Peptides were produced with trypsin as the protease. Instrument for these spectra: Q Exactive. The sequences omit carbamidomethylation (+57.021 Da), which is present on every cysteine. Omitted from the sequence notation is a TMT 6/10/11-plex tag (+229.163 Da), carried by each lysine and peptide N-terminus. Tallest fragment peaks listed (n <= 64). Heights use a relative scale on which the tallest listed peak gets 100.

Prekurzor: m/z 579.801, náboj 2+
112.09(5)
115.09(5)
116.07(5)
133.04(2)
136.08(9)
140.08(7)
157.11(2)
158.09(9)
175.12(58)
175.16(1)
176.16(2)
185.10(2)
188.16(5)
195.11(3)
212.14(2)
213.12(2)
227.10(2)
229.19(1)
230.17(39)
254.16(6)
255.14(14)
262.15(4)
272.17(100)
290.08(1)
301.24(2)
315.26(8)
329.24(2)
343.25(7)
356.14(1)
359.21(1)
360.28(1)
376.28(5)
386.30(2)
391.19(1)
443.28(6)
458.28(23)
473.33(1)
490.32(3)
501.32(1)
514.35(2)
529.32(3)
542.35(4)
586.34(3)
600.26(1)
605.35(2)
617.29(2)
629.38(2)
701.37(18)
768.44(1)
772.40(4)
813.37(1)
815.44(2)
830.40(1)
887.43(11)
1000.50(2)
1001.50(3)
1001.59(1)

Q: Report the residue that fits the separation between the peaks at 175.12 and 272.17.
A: For a gap of 97.05, the match is proline (P), with residue mass 97.05.

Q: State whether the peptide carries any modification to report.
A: No modifications to list.

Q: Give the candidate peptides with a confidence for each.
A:
#1 LDAGDADPR - 0.99

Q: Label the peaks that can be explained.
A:
* 272.17 = y2
* 175.12 = y1
* 230.17 = intact tag
* 458.28 = b2
* 701.37 = b5
* 255.14 = y2-NH3
* 887.43 = b7
* 158.09 = y1-NH3
* 315.26 = a1
* 343.25 = b1
* 254.16 = y2-H2O
* 112.09 = R-NH3 immonium
* 772.40 = b6
* 529.32 = b3
* 586.34 = b4
* 157.11 = y1-H2O
* 501.32 = a3

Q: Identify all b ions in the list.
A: b1, b2, b3, b4, b5, b6 and b7.

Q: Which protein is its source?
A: Mitotic interactor and substrate of PLK1 (MISP, Q8IVT2), residues 126 to 134.

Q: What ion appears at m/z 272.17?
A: Peak at m/z 272.17, assigned y2: the last 2 residues (PR), charge 1+.